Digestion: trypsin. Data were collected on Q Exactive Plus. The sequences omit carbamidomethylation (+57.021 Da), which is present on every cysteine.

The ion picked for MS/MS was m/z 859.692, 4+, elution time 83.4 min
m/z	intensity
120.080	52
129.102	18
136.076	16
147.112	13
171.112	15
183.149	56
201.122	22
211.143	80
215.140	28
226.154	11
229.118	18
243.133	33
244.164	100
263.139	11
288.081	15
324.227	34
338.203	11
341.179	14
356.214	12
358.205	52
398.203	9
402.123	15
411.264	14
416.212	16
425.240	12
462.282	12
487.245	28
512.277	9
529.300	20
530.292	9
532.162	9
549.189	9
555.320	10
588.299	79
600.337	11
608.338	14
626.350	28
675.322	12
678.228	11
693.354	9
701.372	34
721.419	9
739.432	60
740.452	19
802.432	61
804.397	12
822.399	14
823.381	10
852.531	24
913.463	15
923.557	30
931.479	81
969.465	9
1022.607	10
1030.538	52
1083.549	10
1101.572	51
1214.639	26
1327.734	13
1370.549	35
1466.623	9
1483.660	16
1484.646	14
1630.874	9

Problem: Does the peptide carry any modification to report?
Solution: Modifications to report: none.

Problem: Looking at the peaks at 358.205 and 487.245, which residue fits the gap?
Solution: They sit 129.040 apart, and that matches glutamate (E) (residue mass 129.043).

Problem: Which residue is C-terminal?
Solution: It is lysine (K).

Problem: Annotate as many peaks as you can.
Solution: 147.112 (y1), 244.164 (y2), 358.205 (y3), 487.245 (y4), 588.299 (y5), 701.372 (y6), 802.432 (y7), 931.479 (y8), 1030.538 (y9), 1101.572 (y10), 1214.639 (y11), 1327.734 (y12), 243.133 (b2), 356.214 (b3), 530.292 (b5), 693.354 (b6), 822.399 (b7), 969.465 (b8), 1370.549 (b12), 1483.660 (b13), 129.102 (y1-18), 226.154 (y2-18), 341.179 (y3-17), 913.463 (y8-18), 1083.549 (y10-18), 338.203 (b3-18), 425.240 (b4-18), 512.277 (b5-18), 675.322 (b6-18), 1466.623 (b13-17), 215.140 (a2), 171.112 (int. AV), 183.149 (int. IP-28), 201.122 (int. LS), 211.143 (int. IP), 229.118 (int. DI), 288.081 (int. GDD), 324.227 (int. IPI), 402.123 (int. NGDD), 120.080 (immonium F), 136.076 (immonium Y)

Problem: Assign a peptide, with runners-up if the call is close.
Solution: ELLSSYEFNGDDIPIISGSALLAVETLTENPK (prob. 0.99)

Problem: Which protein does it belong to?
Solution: Elongation factor Tu, chloroplastic (TUFA, P17745), residues 223 to 254; the same sequence is also encoded elsewhere (other genes: 2).

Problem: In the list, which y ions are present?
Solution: y1, y2, y3, y4, y5, y6, y7, y8, y9, y10, y11 and y12.